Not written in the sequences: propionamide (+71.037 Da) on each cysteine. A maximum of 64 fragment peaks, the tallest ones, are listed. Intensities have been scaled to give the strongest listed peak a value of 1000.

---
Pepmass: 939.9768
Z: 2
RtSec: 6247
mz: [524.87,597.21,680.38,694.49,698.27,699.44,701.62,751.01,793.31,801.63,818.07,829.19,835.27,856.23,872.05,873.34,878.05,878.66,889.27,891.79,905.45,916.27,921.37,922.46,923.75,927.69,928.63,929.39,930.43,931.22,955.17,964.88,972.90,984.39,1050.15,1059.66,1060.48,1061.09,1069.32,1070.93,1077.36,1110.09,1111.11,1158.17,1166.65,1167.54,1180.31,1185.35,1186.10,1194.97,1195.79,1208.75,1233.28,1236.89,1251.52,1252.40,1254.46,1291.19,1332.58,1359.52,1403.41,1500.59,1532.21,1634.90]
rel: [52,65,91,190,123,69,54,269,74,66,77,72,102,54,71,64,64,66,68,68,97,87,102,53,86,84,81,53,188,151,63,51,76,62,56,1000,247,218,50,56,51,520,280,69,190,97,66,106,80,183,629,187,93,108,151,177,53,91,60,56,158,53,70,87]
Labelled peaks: 694.49 y6 | 793.31 y7 | 1208.75 y10 | 1185.35 b10 | 1332.58 b11 | 1403.41 b12 | 1069.32 b9-17
Potential peptides:
* INVNTECQLVFAEATR (0.90)
Elemental formula: C80H131N23O27S
Explained intensity: 10%
Backbone bonds with an ion: 5 of 15
Protein's organism: Eubacterium maltosivorans
Observed mass: 1877.939 Da

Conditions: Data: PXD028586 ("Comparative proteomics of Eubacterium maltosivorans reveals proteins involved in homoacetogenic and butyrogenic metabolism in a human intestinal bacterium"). The biological source of the sample is Eubacterium maltosivorans. The sample: material: cells; time: late exponential phase. Peptides were produced with trypsin as the protease. Instrument: LTQ Orbitrap (fragmentation by CID). Low-resolution MS/MS; allow 0.5 m/z on fragment masses.